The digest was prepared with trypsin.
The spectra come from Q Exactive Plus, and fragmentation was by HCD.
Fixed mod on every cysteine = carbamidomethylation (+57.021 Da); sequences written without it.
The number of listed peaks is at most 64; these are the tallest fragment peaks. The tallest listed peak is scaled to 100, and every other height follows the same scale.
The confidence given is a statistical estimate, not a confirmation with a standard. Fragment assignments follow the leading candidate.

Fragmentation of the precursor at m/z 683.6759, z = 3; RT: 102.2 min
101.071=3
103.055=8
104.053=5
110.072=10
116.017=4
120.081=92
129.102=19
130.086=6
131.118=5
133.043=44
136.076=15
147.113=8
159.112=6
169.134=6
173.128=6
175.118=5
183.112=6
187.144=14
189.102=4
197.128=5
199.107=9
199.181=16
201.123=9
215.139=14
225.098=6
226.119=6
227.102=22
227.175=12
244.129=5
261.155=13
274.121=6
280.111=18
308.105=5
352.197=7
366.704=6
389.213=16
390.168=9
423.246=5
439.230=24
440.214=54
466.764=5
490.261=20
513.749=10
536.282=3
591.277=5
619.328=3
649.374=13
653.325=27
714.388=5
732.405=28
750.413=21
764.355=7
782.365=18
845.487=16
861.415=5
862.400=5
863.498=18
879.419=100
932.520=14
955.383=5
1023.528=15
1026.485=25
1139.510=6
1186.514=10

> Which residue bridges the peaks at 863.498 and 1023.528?
Subtraction gives 160.030, which matches the residue mass of cysteine (C) with carbamidomethylation (160.031).

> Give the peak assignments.
110.07	H immonium
120.08	F immonium
129.10	y1-H2O
130.09	y1-NH3
133.04	C(cam) immonium
136.08	Y immonium
147.11	y1
187.14	a2
197.13	b2-H2O
199.11	internal PE-CO
215.14	b2
225.10	internal HS
227.10	internal PE
244.13	y2-NH3
261.16	y2
274.12	internal IC
280.11	internal CF-CO
308.11	internal CF
352.20	b3
366.70	b7-H2O++
389.21	y4
390.17	internal PEY
423.25	b8-H2O++
439.23	b4
440.21	y8++
490.26	y5
513.75	y9++
536.28	b5
653.33	y6
732.41	b7-H2O
750.41	b7
764.36	y7-H2O
782.37	y7
845.49	b8-H2O
861.42	y8-H2O
862.40	y8-NH3
863.50	b8
879.42	y8
1023.53	b9
1026.49	y9
1186.51	y10

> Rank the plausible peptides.
ITHSPLTICFPEYTGANK (near certain)

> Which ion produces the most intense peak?
The peak at m/z 879.419 comes from y8, that is, the last 8 residues (PEYTGANK), charge 1+.

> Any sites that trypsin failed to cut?
None were missed.